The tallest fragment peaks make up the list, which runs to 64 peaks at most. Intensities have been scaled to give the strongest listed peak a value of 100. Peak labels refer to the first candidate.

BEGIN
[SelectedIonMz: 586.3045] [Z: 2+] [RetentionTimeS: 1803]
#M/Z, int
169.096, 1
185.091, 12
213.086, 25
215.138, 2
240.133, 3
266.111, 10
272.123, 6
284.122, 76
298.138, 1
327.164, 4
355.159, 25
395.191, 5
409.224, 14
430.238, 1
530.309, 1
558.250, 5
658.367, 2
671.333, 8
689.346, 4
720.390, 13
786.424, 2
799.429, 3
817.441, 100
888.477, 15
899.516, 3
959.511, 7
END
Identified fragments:
- y(6), 720.390
- y(7), 817.441
- y(7)²⁺, 409.224
- y(8), 888.477
- y(9), 959.511
- b(2), 213.086
- b(3), 284.122
- b(4), 355.159
- y(7)-H2O, 799.429
- b(3)-H2O, 266.111
- a(2), 185.091
- a(4), 327.164
- PA internal, 169.096
- PAA internal, 240.133
- PAE internal, 298.138
- PPAE internal, 395.191
- PPAEY internal, 558.250
- PPAEYI internal, 671.333
Possible peptides:
1. DPAAPPAEYIK [0.90]
Monoisotopic mass: 1170.5921 Da; Error: +2.0 ppm; Matched intensity: 94%; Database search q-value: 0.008

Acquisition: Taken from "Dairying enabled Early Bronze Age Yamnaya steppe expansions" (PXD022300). Recorded for this sample: organism: Homo sapiens; material: dental calculus (ancient). The proteins were cleaved with trypsin. For these measurements the instrument was Q Exactive HF.